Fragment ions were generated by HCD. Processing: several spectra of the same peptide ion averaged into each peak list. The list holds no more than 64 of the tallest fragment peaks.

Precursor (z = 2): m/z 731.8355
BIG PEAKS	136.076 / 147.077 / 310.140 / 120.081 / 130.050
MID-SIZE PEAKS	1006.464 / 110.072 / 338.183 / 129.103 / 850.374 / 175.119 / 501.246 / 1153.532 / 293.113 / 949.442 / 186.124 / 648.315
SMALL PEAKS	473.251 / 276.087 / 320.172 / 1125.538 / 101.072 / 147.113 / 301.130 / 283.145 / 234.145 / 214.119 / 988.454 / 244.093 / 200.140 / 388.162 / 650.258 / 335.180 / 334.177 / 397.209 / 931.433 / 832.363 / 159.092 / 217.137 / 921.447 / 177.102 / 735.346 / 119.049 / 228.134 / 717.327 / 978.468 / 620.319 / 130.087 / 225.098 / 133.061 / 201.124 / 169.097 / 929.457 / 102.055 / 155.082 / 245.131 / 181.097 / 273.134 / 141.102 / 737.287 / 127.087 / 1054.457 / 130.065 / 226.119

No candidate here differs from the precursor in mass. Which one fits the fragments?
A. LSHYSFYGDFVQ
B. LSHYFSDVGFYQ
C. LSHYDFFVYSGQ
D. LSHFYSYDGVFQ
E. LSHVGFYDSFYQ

Final answer: B, LSHYFSDVGFYQ. The counts of b and y ions that match are 5 for A, 11 for B, 4 for C, 5 for D and 6 for E.

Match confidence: 0.99
Matched peaks: 101.072: immonium Q, 110.072: immonium H, 120.081: immonium F, 130.050: y1-17, 136.076: immonium Y, 147.077: y1, 201.124: b2, 225.098: int. SH, 273.134: int. HY-28, 293.113: y2-17, 301.130: int. HY, 310.140: y2, 320.172: b3-18, 338.183: b3, 388.162: int. SHY, 473.251: a4, 501.246: b4, 620.319: a5, 648.315: b5, 735.346: b6, 832.363: b7-18, 850.374: b7, 921.447: a8, 931.433: b8-18, 949.442: b8, 978.468: a9, 988.454: b9-18, 1006.464: b9, 1125.538: a10, 1153.532: b10